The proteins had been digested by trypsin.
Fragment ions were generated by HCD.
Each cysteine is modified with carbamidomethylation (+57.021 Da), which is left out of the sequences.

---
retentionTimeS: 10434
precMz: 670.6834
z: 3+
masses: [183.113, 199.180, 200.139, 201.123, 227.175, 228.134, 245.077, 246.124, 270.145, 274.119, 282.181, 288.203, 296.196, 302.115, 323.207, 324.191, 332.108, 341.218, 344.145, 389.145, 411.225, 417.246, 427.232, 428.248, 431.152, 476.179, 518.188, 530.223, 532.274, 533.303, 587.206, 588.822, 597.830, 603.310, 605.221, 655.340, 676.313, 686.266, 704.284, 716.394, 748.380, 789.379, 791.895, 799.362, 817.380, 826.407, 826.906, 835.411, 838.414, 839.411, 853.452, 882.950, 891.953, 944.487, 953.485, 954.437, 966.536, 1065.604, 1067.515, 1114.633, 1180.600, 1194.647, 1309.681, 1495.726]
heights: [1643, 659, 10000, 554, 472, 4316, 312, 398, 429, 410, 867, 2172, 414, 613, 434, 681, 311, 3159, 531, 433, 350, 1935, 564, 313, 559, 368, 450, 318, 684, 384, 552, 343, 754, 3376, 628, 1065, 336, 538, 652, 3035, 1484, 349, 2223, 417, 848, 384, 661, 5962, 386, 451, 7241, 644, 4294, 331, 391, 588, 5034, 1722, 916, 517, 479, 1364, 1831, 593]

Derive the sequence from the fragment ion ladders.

Converting the precursor at m/z 670.6834 (3+) to neutral mass gives 2009.028 Da.

The y ladder begins at 19.018 (water plus a proton) and is read from the C-terminus:
y2 288.203: +269.185 = maybe L/I + R; order not shown
y3 417.246: +129.043 = perhaps E
y4 532.274: +115.028 = D
y5 603.310: +71.036 = A
y6 716.394: +113.084 = L/I
y7 853.452: +137.058 = H
y8 966.536: +113.084 = L/I
y9 1065.604: +99.068 = V
y10 1194.647: +129.043 = E
y11 1309.681: +115.034 = D
The whole peptide (MH+) lies 700.35 above the last y ion, matching a gap, not read here

From a start of one proton (1.007), the b ions read from the N-terminal end:
b2 228.134: +227.127 = maybe A + R, or L/I + N, or Q + V; order not shown
b3 341.218: +113.084 = L/I
b4 428.248: +87.030 = S

From b 428.248, y 1309.681 and the neutral mass: 273.11 = maybe C(+57.02) + L/I, or S + W; order not shown

Combined: <gap 227.127>LS<gap 273.11>DEVLHLAD<gap 129.043><gap 269.185>. These steps give only the mass of each gap. L = Leu or Ile.

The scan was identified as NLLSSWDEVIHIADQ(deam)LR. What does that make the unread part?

227.127 = NL (calculated 227.127)
273.11 = SW (calculated 273.111)
129.043 = Q(deam) (calculated 129.043)
269.185 = LR (calculated 269.185)
Whole peptide: calculated 2009.022 Da, measured 2009.028.

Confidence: 0.99
Fragment ions:
- 183.113: internal LS-H2O
- 199.180: internal LL-CO
- 200.139: a2
- 201.123: internal LS
- 227.175: internal LL
- 228.134: b2
- 245.077: internal DE
- 246.124: internal SW-CO
- 274.119: internal SW
- 288.203: y2
- 302.115: internal WD
- 323.207: b3-H2O
- 324.191: b3-NH3
- 341.218: b3
- 344.145: internal DEV
- 389.145: internal SWD
- 411.225: b4-NH3
- 417.246: y3
- 427.232: y7++
- 428.248: b4
- 476.179: internal SSWD
- 518.188: internal SWDE
- 530.223: internal WDEV
- 532.274: y4
- 533.303: y9++
- 588.822: y10-H2O++
- 597.830: y10++
- 603.310: y5
- 655.340: y11++
- 716.394: y6
- 748.380: y12++
- 791.895: y13++
- 799.362: b7-NH3
- 826.407: y14-H2O++
- 826.906: y14-NH3++
- 835.411: y14++
- 853.452: y7
- 882.950: y15-H2O++
- 891.953: y15++
- 966.536: y8
- 1065.604: y9
- 1194.647: y10
- 1309.681: y11